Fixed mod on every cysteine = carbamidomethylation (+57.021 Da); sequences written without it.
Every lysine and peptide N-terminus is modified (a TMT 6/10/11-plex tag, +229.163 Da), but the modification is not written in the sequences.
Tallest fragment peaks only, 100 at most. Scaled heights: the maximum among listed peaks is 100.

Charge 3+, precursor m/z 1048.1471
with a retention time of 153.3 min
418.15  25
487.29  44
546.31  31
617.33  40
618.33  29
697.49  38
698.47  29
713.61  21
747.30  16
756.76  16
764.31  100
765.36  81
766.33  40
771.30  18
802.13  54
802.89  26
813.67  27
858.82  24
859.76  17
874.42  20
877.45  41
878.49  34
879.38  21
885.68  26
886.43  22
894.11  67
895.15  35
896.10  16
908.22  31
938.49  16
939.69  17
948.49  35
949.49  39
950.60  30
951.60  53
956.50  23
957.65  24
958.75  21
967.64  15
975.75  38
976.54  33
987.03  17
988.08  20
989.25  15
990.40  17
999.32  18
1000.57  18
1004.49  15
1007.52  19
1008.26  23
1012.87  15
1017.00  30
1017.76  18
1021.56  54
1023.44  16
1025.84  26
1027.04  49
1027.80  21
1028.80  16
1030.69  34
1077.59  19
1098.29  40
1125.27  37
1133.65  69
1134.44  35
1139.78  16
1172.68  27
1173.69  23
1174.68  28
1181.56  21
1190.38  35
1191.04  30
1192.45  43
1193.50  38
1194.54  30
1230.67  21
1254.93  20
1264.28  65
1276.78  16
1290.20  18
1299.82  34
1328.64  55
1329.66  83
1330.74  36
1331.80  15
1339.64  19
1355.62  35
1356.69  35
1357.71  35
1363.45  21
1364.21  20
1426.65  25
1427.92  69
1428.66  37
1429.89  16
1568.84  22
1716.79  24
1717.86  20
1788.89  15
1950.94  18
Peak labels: 418.15: y3, 546.31: y4, 617.33: y5, 764.31: y6, 877.45: y7, 948.49: y8, 1077.59: y9, 1192.45: y10, 1355.62: y11, 1426.65: y12, 908.22: y15^2+, 957.65: y16^2+, 487.29: b2, 697.49: b4, 956.50: b7, 1172.68: b9, 1716.79: b14, 858.82: b14^2+, 1950.94: b16, 1098.29: b18^2+, 1133.65: b19^2+, 1190.38: b20^2+, 1363.45: b23^2+, 747.30: y6-NH3, 938.49: b7-H2O, 885.68: b15-H2O^2+, 1290.20: b22-H2O^2+, 1328.64: b11 or y24^2+, 1173.69: b9 13C, 1193.50: y10 13C, 1356.69: y11 13C, 1717.86: b14 13C
What it could be: {"QEPLGSDSEGVN(deam)CLAYDEAIM(ox)AQQDR": "50%", "QEPLGSDSEGVNCLAYDEAIM(ox)AQQDR with an M+1 precursor": "25%", "Q(deam)EPLGSDSEGVNCLAYDEAIM(ox)AQQDR": "5%", "none of these": "20%"}
Neutral mass: 3141.419 Da

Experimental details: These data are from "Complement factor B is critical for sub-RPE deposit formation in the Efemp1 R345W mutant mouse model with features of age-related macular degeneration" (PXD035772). organism=Mus musculus. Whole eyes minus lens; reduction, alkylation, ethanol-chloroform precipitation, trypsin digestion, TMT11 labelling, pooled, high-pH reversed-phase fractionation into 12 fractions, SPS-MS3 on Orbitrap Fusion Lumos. Proteins were cut into peptides with trypsin. Instrument: Orbitrap Fusion Lumos; fragmentation: CID. Expect fragment mass errors of up to 0.5 m/z.